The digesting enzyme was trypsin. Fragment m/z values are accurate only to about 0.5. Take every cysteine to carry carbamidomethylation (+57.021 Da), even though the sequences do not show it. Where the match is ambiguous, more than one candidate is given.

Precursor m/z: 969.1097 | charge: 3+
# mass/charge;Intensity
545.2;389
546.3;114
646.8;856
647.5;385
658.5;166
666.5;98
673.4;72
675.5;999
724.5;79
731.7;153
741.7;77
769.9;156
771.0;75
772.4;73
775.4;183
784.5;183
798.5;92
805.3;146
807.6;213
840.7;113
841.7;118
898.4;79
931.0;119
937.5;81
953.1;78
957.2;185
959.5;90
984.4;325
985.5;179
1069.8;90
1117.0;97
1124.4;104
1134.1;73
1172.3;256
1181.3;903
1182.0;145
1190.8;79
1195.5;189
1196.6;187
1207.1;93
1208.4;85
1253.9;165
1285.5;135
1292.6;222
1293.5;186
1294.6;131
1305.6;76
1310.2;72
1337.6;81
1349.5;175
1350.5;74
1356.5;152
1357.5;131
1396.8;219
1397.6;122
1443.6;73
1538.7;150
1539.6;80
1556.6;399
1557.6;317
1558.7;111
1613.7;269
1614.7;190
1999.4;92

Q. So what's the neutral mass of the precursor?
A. The calculation (m/z − 1.00728) × 3 returns 2904.307 Da.

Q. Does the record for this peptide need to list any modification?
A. No, there is none to report.

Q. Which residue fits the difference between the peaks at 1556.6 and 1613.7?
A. Measured gap 57.1 versus residue mass 57.0: a match to glycine (G).

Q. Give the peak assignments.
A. 545.2: y5; 772.4: y7 +NL; 984.4: y9 +PD; 1195.5: y11 +PN; 1292.6: y12 +P; 646.8: y12 2+; 1349.5: y13 +G; 675.5: y13 2+; 731.7: y14 2+ +L; 775.4: y15 2+ +S; 1207.1: y22 2+; 805.3: y22 3+; 931.0: y25 3+ +YLT; 1285.5: b10; 1356.5: b11 +A; 1443.6: b12 +S; 1556.6: b13 +L; 1613.7: b14 +G; 807.6: b14 2+; 1124.4: b20 2+; 1181.3: b21 2+ +L; 769.9: b13-H2O 2+; 798.5: b14-H2O 2+; 546.3: y5 13C; 985.5: y9 13C; 1293.5: y12 13C; 1350.5: y13 13C; 1357.5: b11 13C; 1557.6: b13 13C; 1614.7: b14 13C

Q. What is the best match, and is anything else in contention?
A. DYLTEFSEHYASLGPPNPDNLPEDGK (99%)

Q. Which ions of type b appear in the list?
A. b10, b11, b12, b13, b14, b20 and b21.

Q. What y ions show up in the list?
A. y5, y7, y9, y11, y12, y13, y14, y15, y22 and y25.

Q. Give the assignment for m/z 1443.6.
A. m/z: 1443.6 | Ion: b12 | Description: the first 12 residues (DYLTEFSEHYAS), charge 1+